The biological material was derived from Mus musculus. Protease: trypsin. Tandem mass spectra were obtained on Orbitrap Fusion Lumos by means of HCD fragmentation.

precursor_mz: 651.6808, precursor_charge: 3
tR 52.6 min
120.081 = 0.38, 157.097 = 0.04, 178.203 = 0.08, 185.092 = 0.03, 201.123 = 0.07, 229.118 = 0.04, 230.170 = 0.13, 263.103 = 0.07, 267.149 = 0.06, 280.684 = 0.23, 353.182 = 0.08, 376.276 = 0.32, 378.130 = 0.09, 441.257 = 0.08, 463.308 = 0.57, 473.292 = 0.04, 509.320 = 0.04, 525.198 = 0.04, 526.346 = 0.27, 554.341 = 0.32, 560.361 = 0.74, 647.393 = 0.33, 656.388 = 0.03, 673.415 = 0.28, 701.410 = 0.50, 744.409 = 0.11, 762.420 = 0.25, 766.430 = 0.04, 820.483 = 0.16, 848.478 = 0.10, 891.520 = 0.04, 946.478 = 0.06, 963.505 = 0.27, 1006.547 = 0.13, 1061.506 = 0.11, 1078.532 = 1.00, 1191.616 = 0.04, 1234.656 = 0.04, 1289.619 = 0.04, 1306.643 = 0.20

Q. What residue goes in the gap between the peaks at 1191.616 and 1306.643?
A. With a residue mass of 115.027, aspartate (D) matches the gap of 115.027.

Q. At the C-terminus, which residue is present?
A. Lysine, symbol K.

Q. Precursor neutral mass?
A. M = (m/z − 1.00728) × 3 = 1952.021 Da.

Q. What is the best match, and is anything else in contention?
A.
1) RGIGGIFFDDLDSPSK[TMT6plex]: 0.99

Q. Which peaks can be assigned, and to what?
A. 376.28: y1, 463.31: y2, 560.36: y3, 280.68: y3^2+, 647.39: y4, 762.42: y5, 441.26: b5, 554.34: b6, 701.41: b7, 848.48: b8, 963.51: b9, 1078.53: b10, 1191.62: b11, 1306.64: b12, 744.41: y5-H2O, 946.48: b9-NH3, 1061.51: b10-NH3, 1289.62: b12-NH3, 526.35: a6, 673.42: a7, 820.48: a8, 157.10: int. SP-CO, 185.09: int. SP, 201.12: int. DL-CO, 229.12: int. DL, 263.10: int. FD, 378.13: int. FDD, 525.20: int. FFDD, 120.08: immonium F, 230.17: whole tag

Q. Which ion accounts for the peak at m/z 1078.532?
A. Assignment for m/z 1078.532: b10, i.e. the first 10 residues (RGIGGIFFDD), charge 1+.

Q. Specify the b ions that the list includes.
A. b5, b6, b7, b8, b9, b10, b11 and b12.

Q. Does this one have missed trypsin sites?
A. The missed-cleavage count is 1, with no cut after R1.

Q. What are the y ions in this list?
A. y1, y2, y3, y4 and y5.